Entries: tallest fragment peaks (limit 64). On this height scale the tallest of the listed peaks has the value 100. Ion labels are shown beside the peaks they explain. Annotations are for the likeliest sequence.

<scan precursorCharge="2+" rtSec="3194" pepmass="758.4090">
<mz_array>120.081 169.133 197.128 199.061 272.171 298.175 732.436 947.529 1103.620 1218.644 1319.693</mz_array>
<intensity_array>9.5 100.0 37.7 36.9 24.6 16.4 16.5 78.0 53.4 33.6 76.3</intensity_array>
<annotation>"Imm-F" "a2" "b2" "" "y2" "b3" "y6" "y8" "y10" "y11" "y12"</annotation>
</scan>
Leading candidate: PVTDGVSQTVFLPR, 0.90
Chemical formula: C68H110N18O21
Precursor mass error: -3.9 ppm
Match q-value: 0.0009
Order not shown by the fragments: P1-V2, G5-V6, S7-Q8, T9-L12, P13-R14

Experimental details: The sample comes from Bos taurus. Recorded for this sample: strain: TBL20 (BL20 infected with Theileria annulata Hissar); material: extracellular vesicles from culture supernatant; treatment: Theileria annulata infection; time: 12 hours conditioning; medium: RPMI with 20% EV-depleted fetal calf serum; extract: ultracentrifugation EV pellet, tryptic digest. The proteins had been digested by trypsin. Data were collected on Q Exactive.